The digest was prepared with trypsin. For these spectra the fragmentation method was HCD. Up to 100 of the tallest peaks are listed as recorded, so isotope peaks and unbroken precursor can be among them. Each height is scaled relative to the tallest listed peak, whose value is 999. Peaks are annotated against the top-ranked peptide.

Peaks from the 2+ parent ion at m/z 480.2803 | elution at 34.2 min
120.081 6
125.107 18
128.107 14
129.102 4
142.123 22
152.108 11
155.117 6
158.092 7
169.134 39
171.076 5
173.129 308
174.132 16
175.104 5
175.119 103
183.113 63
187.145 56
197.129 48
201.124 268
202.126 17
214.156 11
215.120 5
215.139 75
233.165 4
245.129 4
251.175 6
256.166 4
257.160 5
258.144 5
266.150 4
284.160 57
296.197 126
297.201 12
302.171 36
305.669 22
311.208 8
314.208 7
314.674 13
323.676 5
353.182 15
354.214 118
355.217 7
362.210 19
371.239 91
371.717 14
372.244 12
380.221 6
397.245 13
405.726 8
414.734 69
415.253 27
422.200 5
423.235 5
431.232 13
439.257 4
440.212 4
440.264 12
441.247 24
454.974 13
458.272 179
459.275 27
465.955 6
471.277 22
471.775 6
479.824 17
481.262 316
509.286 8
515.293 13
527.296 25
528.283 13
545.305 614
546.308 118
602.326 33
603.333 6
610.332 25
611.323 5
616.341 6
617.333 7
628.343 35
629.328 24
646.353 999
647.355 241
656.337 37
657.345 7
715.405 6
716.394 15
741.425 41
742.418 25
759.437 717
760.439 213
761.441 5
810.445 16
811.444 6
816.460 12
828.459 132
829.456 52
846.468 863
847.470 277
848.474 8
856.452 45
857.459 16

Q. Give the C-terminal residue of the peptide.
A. Arginine (R)

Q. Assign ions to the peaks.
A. 158.092 y1-17, 169.134 int. PV-28, 173.129 a2, 174.132 a2 13C, 175.119 y1, 183.113 b2-18, 187.145 int. LT-28, 197.129 int. PV, 201.124 b2, 202.126 b2 13C, 215.139 int. LT, 257.160 y2-17, 266.150 int. SPV-18, 284.160 int. SPV, 296.197 b3-18, 297.201 b3-18 13C, 302.171 int. SLT, 314.208 b3, 314.674 y6-18(2+), 323.676 y6(2+), 354.214 y3-17, 355.217 y3-17 13C, 371.239 y3, 372.244 y3 13C, 380.221 y7(2+), 397.245 b4-18, 414.734 y8-18(2+), 415.253 b4, 440.264 y4-18, 441.247 y4-17, 458.272 y4, 459.275 y4 13C, 471.277 precursor-18(2+), 471.775 precursor-18(2+) 13C, 527.296 y5-18, 528.283 y5-17, 545.305 y5, 546.308 y5 13C, 628.343 y6-18, 629.328 y6-17, 646.353 y6, 647.355 y6 13C, 741.425 y7-18, 759.437 y7, 760.439 y7 13C, 761.441 y7 13C2, 828.459 y8-18, 829.456 y8-18 13C, 846.468 y8, 847.470 y8 13C, 848.474 y8 13C2

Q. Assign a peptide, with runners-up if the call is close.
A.
  ISLTSSPVR (0.99)

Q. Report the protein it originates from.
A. Retinoic acid early transcript 1E (RAET1E, Q8TD07), residues 4 to 12.